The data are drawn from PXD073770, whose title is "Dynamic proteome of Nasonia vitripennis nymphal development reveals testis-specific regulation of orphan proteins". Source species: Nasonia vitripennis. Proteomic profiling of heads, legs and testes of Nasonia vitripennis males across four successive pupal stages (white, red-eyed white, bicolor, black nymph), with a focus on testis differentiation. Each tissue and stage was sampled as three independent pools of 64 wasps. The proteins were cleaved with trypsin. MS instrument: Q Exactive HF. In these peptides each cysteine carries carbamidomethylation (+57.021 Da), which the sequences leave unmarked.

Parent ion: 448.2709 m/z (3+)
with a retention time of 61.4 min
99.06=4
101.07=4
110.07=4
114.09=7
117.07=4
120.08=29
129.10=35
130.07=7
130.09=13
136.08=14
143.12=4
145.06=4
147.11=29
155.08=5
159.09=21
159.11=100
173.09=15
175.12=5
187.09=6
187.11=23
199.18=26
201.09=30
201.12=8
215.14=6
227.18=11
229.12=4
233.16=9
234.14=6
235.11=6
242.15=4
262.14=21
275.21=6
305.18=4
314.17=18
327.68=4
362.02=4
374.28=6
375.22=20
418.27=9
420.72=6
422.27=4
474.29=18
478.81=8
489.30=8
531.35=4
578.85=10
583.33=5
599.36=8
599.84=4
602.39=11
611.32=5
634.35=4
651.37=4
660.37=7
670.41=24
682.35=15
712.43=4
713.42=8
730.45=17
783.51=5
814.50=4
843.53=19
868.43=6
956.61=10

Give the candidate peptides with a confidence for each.
  SVAELLQLDVKK (confidence 99%)

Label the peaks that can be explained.
101.07 -> immonium Q, 129.10 -> y1-18, 130.09 -> y1-17, 147.11 -> y1, 159.11 -> a2, 187.11 -> b2, 275.21 -> y2, 314.17 -> internal AEL, 374.28 -> y3, 422.27 -> y7^2, 478.81 -> y8^2, 489.30 -> y4, 578.85 -> y10^2, 602.39 -> y5, 712.43 -> y6-18, 713.42 -> y6-17, 730.45 -> y6, 843.53 -> y7, 956.61 -> y8

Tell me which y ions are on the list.
y1, y2, y3, y4, y5, y6, y7, y8 and y10.

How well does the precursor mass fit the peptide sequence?
The calculated m/z is 448.2695, so the error is +3.1 ppm.

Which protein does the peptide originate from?
non-specific serine/threonine protein kinase (A0A7M7LTR7), residues 691 to 702; number of other genes with the same peptide: 4.